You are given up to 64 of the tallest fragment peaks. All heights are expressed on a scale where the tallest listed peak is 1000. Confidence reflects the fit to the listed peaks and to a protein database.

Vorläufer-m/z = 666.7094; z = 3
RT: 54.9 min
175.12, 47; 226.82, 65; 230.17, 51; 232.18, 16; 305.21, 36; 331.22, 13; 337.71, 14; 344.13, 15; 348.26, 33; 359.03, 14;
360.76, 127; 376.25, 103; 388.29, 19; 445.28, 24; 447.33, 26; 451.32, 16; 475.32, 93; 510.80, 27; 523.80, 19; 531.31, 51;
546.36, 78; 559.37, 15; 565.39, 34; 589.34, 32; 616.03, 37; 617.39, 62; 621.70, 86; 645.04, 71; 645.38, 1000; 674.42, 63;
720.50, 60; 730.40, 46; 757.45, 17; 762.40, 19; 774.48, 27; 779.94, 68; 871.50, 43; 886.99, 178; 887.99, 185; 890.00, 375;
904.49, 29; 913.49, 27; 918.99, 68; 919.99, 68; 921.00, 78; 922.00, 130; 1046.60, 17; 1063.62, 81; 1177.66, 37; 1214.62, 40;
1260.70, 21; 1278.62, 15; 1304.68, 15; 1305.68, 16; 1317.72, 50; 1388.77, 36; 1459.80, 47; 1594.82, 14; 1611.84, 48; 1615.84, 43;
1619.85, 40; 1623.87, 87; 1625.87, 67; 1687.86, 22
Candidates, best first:
1. [+304.2071]-AVAAGM[+15.9949]NPMDLK[+304.2071]R, near certain, 99%
Mods: a TMTpro tag on the N-terminus, oxidation on M6 and a TMTpro tag on K12; Molecular formula: C73[13C]14H150N20[15N]4O24S2; Precursor error: +0.8 ppm; Bonds covered: 9 of 12; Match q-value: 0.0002; Neutral mass: 1997.106 Da; Order taken from the database: P8-D10, L11-K12
Labelled peaks: 175.12 is y1, 305.21 is intact tag, 344.13 is int(PMD), 348.26 is a1, 360.76 is y3++, 376.25 is b1, 447.33 is a2, 475.32 is b2, 523.80 is y6-NH3++, 546.36 is b3, 589.34 is y7++, 617.39 is b4, 645.38 is p-CH4SO+++, 674.42 is b5, 720.50 is y3, 730.40 is y11-CH4SO++, 757.45 is b6-CH4SO, 762.40 is y11++, 871.50 is b7-CH4SO, 1046.60 is y6-NH3, 1063.62 is y6, 1177.66 is y7, 1214.62 is b10-CH4SO, 1260.70 is y8-CH4SO, 1278.62 is b10, 1317.72 is y9-CH4SO, 1388.77 is y10-CH4SO, 1459.80 is y11-CH4SO

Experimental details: Enzymatic digestion was performed using trypsin. MS used: Orbitrap Fusion Lumos.